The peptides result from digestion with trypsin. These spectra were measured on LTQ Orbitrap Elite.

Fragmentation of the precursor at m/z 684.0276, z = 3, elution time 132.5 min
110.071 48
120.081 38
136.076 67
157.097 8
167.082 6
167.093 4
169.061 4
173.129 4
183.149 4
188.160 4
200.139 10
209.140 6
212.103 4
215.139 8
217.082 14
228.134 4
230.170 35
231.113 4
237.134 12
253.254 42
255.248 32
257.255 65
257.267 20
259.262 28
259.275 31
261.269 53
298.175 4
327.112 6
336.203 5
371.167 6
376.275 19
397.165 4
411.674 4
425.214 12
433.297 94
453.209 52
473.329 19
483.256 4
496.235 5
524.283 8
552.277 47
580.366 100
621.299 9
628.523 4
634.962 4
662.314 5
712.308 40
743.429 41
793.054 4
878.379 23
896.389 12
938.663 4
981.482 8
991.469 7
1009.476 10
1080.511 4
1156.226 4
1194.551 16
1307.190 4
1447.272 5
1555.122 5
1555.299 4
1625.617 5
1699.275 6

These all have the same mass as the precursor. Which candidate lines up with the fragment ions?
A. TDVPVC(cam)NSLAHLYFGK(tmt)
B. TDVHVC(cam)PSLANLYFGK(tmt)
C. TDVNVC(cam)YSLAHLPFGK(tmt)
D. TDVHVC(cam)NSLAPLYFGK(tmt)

Which one? B, TDVHVC(cam)PSLANLYFGK(tmt). Matched b and y ions per candidate: 6 for A, 12 for B, 4 for C and 9 for D.

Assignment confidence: 0.99
Annotated peaks: {"580.366": "y3", "433.297": "y2", "136.076": "immonium Y", "453.209": "b4", "110.071": "immonium H", "552.277": "b5", "743.429": "y4", "712.308": "b6", "120.081": "immonium F", "230.170": "cleaved tag", "878.379": "b8-H2O", "376.275": "y1", "1194.551": "b11", "217.082": "b2", "425.214": "a4", "896.389": "b8", "237.134": "int VH", "200.139": "int NL-CO", "1009.476": "b9", "524.283": "a5", "981.482": "a9", "991.469": "b9-H2O", "209.140": "int VH-CO", "496.235": "b9-H2O(2+)", "336.203": "int VHV", "228.134": "int NL", "1080.511": "b10", "483.256": "int PSLAN", "298.175": "int PSL", "397.165": "int HVC(cam)"}